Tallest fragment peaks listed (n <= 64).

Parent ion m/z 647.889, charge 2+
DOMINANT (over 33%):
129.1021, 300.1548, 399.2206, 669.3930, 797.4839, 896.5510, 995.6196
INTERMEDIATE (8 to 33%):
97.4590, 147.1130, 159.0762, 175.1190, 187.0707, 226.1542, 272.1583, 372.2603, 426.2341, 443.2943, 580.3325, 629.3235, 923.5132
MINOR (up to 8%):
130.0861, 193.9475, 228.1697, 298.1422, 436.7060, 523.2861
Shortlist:
1. DALVVKPEAPKK, probability 99%
PTMs: none
Elemental formula: C59H103N15O17
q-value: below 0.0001
Species: Chlamydomonas reinhardtii
Precursor neutral mass: 1293.763 Da
Order taken from the database: D1-A2, P7-E8, P10-K11
Explained peaks: 129.1021 (y1-H2O) | 130.0861 (y1-NH3) | 147.1130 (y1) | 159.0762 (a2) | 187.0707 (b2) | 226.1542 (internal KP) | 228.1697 (internal VK) | 272.1583 (a3) | 300.1548 (b3) | 372.2603 (y3) | 399.2206 (b4) | 426.2341 (internal KPEA) | 443.2943 (y4) | 523.2861 (internal PEAPK) | 669.3930 (y6) | 797.4839 (y7) | 896.5510 (y8) | 923.5132 (b9) | 995.6196 (y9)

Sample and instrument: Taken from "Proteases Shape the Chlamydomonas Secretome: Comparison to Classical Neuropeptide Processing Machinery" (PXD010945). Derived from Chlamydomonas reinhardtii. Experimental condition: material: soluble secretome of mating gametes; extract: SDS-PAGE gel slice, tryptic digest. The peptides come from proteins digested with trypsin. Measurements were performed with Orbitrap Fusion as the instrument.